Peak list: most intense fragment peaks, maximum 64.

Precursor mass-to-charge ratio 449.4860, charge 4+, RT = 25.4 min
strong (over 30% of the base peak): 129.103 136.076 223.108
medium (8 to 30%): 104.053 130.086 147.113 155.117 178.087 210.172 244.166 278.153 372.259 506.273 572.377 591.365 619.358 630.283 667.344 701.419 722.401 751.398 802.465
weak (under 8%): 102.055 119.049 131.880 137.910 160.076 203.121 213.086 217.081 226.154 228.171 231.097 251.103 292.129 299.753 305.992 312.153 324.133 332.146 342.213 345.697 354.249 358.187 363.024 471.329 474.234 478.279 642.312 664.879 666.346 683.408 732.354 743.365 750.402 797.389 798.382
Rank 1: SYTDNKGNITETVKPK (very high)
Molecular formula: C77H127N21O28
Monoisotopic mass: 1793.9159 Da
Bonds covered: 10 of 15
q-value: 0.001
From protein: Stage V sporulation protein D (Sporulation-specific penicillin-binding protein) (spoVD, Q182Z0)
Neutral mass: 1793.915 Da
Stretches of unproven order: S1-Y2, N5-I9
Ion assignments: 147.113 [y1+] | 244.166 [y2+] | 372.259 [y3+] | 471.329 [y4+] | 572.377 [y5+] | 701.419 [y6+] | 802.465 [y7+] | 664.879 [y12++] | 722.401 [y13++] | 251.103 [b2+] | 129.103 [y1-H2O+] | 130.086 [y1-NH3+] | 226.154 [y2-H2O+] | 354.249 [y3-H2O+] | 683.408 [y6-H2O+] | 342.213 [y6-H2O++] | 223.108 [a2+] | 213.086 [int. TE-H2O] | 217.081 [int. TD] | 228.171 [int. VK] | 231.097 [int. TE] | 332.146 [int. TET] | 102.055 [immonium E] | 136.076 [immonium Y]

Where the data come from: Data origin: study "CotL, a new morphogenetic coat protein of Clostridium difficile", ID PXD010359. Sample origin: Clostridioides difficile 630. Sample details: strain: 630; material: spores; extract: total spore proteins, urea 8 M. The digest was prepared with trypsin. The instrument was Q Exactive HF, and the fragmentation method was HCD.